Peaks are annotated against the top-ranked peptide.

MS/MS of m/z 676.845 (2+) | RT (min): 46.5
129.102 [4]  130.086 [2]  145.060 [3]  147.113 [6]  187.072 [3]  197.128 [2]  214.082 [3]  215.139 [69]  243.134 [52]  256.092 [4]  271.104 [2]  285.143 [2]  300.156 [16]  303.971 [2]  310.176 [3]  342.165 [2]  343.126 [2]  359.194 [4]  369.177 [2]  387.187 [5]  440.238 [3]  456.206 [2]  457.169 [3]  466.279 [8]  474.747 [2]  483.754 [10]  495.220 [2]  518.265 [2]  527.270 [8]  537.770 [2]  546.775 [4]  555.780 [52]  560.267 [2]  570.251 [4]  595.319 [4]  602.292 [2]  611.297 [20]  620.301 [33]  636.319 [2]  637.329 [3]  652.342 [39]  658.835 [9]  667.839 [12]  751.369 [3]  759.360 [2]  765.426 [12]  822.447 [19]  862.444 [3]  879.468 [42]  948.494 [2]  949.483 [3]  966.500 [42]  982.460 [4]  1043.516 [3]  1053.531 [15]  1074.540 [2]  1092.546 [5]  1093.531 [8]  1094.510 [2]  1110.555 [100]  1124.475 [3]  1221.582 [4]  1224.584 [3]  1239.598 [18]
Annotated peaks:
| m/z | ion |
|---|---|
| 129.102 | y1-18 |
| 130.086 | y1-17 |
| 145.060 | int(GS) |
| 147.113 | y1 |
| 187.072 | int(EG) |
| 215.139 | a2 |
| 243.134 | b2 |
| 300.156 | b3 |
| 310.176 | y2 |
| 359.194 | a4 |
| 369.177 | b4-18 |
| 387.187 | b4 |
| 440.238 | y8^2 |
| 456.206 | b5-18 |
| 466.279 | y3 |
| 474.747 | y9-18^2 |
| 483.754 | y9^2 |
| 518.265 | y10-18^2 |
| 527.270 | y10^2 |
| 546.775 | y11-18^2 |
| 555.780 | y11^2 |
| 570.251 | b7-18 |
| 595.319 | y4 |
| 611.297 | y12-18^2 |
| 620.301 | y12^2 |
| 652.342 | y5 |
| 667.839 | parent-18^2 |
| 765.426 | y6 |
| 822.447 | y7 |
| 862.444 | y8-17 |
| 879.468 | y8 |
| 948.494 | y9-18 |
| 949.483 | y9-17 |
| 966.500 | y9 |
| 1043.516 | b11 |
| 1053.531 | y10 |
| 1092.546 | y11-18 |
| 1093.531 | y11-17 |
| 1110.555 | y11 |
| 1221.582 | y12-18 |
| 1239.598 | y12 |
Suggested sequence: LEGSSGGIGERYK (99%)
Theoretical neutral mass: 1351.6732 Da; Cleavages seen: 12 of 12; Order not fixed by the main ion series: none

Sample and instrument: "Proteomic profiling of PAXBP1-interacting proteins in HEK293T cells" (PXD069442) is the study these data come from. Organism of origin: Homo sapiens. Recorded for this sample: strain: HEK293T; material: cells; extract: in-gel tryptic digest of gel slices. Digestion enzyme: trypsin. Note that the data were acquired on Orbitrap Fusion with HCD fragmentation.